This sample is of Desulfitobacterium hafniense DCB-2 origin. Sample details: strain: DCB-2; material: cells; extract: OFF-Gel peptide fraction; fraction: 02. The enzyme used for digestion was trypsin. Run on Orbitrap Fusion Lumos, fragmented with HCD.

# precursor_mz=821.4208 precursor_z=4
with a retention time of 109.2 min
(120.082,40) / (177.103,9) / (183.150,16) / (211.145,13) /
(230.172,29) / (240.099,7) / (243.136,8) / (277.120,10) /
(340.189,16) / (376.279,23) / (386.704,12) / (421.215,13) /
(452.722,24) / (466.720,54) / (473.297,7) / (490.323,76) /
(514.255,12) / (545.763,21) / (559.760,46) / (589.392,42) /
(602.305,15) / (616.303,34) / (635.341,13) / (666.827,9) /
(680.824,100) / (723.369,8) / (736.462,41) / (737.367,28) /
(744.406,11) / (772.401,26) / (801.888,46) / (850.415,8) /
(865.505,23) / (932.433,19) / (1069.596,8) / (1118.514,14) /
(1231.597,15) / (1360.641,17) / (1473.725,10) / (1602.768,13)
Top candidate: (+229.16)-GQYGHC(+57.02)WIEIEPLEQGSGFEFVNK(+229.16) - 0.99
Modifications: a TMT 6/10/11-plex tag on the N-terminus, carbamidomethylation on C6 and a TMT 6/10/11-plex tag on K24; Molecular formula: C144[13C]8H222N34[15N]2O43S; Calculated monoisotopic mass: 3281.6221 Da; Precursor error: +9.7 ppm; Share of listed intensity explained: 87%; Backbone bonds with an ion: 15 of 23; Taxon: Desulfitobacterium hafniense; Order not shown by the fragments: G1-G4, L13-S17, G18-F19
Matched peaks:
immonium F: 120.082
internal-PL-CO: 183.150
internal-PL: 211.145
cleaved tag: 230.172
internal-IE: 243.136
internal-FE: 277.120
internal-IEP: 340.189
y1: 376.279
b5^2+: 386.704
b6^2+: 466.720
y2-NH3: 473.297
y2: 490.323
b7^2+: 559.760
y3: 589.392
b8^2+: 616.303
b4: 635.341
b9^2+: 680.824
y4: 736.462
b10^2+: 737.367
a5: 744.406
b5: 772.401
b11^2+: 801.888
b12^2+: 850.415
y5: 865.505
b6: 932.433
y7: 1069.596
b7: 1118.514
b8: 1231.597
b9: 1360.641
b10: 1473.725
b11: 1602.768